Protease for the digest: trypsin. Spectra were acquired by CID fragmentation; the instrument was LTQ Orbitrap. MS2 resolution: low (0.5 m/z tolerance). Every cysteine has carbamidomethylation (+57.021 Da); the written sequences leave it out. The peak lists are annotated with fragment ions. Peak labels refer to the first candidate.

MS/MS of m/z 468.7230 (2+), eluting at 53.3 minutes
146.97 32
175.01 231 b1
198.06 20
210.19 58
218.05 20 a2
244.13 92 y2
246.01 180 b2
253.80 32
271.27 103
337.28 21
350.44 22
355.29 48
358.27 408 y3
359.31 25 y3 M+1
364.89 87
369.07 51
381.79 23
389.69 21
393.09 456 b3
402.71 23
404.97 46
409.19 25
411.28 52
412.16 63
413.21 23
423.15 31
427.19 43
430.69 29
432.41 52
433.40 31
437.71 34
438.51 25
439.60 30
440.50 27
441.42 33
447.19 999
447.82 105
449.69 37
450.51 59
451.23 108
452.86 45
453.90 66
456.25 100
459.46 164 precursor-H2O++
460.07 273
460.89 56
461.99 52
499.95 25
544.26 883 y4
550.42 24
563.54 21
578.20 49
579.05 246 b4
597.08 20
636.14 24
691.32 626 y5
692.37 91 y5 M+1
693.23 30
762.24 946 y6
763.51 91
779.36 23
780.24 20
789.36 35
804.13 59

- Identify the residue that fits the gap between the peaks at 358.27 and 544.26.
  Here the gap is 185.99, a match for tryptophan (W) with its residue mass of 186.08.

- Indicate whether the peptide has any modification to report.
  Reportable modification: yes; carbamylation on the N-terminus.

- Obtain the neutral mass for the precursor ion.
  First m/z − 1.00728, then × 2: 935.431 Da.

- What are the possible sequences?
  (+43.01)-MAFWNPK
Confidence in the match: probable

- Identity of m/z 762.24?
  m/z 762.24 = y6; the last 6 residues (AFWNPK), charge 1+.

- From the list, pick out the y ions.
  y2, y3, y4, y5 and y6.

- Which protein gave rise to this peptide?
  Glutathione S-transferase Mu 2 (Gstm2, P15626), residues 212 to 218; the same sequence is also encoded elsewhere (other genes: 1).